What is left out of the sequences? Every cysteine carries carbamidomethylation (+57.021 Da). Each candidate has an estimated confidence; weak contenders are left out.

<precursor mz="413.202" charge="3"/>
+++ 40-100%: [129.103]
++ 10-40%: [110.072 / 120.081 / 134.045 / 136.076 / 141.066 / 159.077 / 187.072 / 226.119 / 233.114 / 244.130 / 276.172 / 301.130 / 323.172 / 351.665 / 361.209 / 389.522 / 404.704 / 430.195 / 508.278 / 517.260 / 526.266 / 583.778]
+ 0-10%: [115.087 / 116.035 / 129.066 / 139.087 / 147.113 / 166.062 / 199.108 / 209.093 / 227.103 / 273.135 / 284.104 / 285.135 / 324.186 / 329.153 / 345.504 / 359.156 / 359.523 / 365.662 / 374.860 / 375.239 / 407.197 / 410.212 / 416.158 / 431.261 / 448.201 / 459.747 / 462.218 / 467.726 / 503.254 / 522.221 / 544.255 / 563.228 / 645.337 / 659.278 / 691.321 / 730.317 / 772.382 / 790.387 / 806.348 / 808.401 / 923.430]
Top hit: ADKDYHFKVD, probability 0.99
Elemental formula: C56H80N14O18; Bond coverage: 9 of 9; Source protein: Nucleophosmin (NPM1, P06748); Position in protein: 25-34; Taxon: Homo sapiens; Residues whose order the peaks leave open: none
Explained peaks:
y1 134.045
H immonium 110.072
y6++ 404.704
b4 430.195
y5++ 323.172
internal FK 276.172
y8++ 526.266
y4 508.278
Y immonium 136.076
y9++ 583.778
a2 159.077
F immonium 120.081
internal YH 301.130
b2 187.072
y2 233.114
internal DK 244.130
y3 361.209
y8-H2O++ 517.260
y9+++ 389.522
internal DYH 416.158
internal FKV 375.239
y7++ 462.218
y5 645.337
internal DKD 359.156
y1-H2O 116.035
precursor-H2O+++ 407.197
internal HF 285.135
y7 923.430
internal YH-CO 273.135
internal DYHF 563.228
internal YHF 448.201
b6++ 365.662
y6-H2O 790.387
y6 808.401
b6 730.317
internal KDYH 544.255
internal DKDY 522.221

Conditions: Organism(s): Homo sapiens. Sample details: strain: HUVEC; material: endothelial cell lysate immunoprecipitate; treatment: VEGF; time: 30 min; extract: control IP (mouse IgG); method: nanoLC-MS/MS Q Exactive, label-free DDA. The fragments were produced by HCD.